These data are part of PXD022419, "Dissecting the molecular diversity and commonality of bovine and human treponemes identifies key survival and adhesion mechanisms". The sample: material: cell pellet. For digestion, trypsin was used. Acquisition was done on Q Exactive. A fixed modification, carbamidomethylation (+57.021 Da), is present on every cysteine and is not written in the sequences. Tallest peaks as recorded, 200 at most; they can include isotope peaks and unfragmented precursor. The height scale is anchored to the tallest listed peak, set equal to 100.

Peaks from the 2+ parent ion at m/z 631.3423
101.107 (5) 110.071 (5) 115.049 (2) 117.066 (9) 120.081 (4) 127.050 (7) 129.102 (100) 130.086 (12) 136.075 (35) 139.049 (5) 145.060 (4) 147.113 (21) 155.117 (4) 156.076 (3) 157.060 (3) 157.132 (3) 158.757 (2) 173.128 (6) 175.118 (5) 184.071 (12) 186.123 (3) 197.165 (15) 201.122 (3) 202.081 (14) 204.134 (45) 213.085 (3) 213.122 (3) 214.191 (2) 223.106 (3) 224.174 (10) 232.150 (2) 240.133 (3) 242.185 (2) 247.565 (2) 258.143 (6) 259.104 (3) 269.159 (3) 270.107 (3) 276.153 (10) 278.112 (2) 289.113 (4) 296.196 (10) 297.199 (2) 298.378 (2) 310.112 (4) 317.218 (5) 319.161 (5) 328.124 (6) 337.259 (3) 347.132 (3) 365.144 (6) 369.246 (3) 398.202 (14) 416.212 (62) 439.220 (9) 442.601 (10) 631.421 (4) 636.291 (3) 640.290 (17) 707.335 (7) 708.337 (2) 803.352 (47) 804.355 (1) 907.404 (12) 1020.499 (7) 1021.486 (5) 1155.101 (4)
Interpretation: KLLAEAGYPDGK
ID confidence: 0.99
Modified residues: none | Formula: C57H92N14O18 | Precursor mass error: -1.1 ppm | Intensity explained: 55% | Backbone bonds with an ion: 8 of 11 | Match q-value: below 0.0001 | Observed mass: 1260.670 Da | Order not shown by the fragments: K1-L2, A4-E5, G7-Y8
Peak identities: 101.107 = a1 | 129.102 = y1-H2O | 130.086 = y1-NH3 | 136.075 = imm(Y) | 147.113 = y1 | 186.123 = y2-H2O | 204.134 = y2 | 214.191 = a2 | 224.174 = b2-H2O | 242.185 = b2 | 270.107 = int. PDG | 319.161 = y3 | 337.259 = b3-H2O | 398.202 = y4-H2O | 416.212 = y4 | 636.291 = y6 | 707.335 = y7 | 708.337 = y7 isotope | 907.404 = y9 | 1020.499 = y10
Looks chimeric with: GSGGSIYSNYEK (2+), giving 145.060 = b2 | 202.081 = b3 | 259.104 = b4 | 276.153 = y2 | 439.220 = y3 | 640.290 = y5 | 803.352 = y6